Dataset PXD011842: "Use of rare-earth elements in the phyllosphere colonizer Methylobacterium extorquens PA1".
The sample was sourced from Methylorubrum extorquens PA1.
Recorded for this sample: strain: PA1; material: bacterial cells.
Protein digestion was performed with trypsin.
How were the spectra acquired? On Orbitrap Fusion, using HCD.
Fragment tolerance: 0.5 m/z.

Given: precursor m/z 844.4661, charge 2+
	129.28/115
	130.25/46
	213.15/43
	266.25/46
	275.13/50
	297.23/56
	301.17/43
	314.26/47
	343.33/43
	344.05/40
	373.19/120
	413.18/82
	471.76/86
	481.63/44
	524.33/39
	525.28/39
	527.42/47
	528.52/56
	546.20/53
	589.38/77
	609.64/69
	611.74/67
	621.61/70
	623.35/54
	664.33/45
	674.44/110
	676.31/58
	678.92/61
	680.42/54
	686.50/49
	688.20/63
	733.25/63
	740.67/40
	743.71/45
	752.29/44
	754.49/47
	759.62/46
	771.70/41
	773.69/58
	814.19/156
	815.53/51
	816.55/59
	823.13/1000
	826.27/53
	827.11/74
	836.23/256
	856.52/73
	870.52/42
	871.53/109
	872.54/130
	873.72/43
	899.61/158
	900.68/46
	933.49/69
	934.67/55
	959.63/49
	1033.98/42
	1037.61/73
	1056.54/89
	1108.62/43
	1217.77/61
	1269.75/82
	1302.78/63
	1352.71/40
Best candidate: KVDETLEGGAVGLTK[+43.0058]K [80%] or KVDETLEGGAVGLTKK[+43.0058] [10%]
Localization is not certain.
Protein match: Small ribosomal subunit protein uS2 (rpsB, A9W4G3)
Protein positions: 117-132
Precursor neutral mass: 1686.918 Da
Matched peaks for the leading candidate: 872.54 b8, 129.28 y1-18, 1269.75 b13, 589.38 y5, 856.52 y9-17, 816.55 y8, 815.53 b7, 686.50 b6, 759.62 y7, 343.33 b3, 301.17 y2-17, 1352.71 b14-18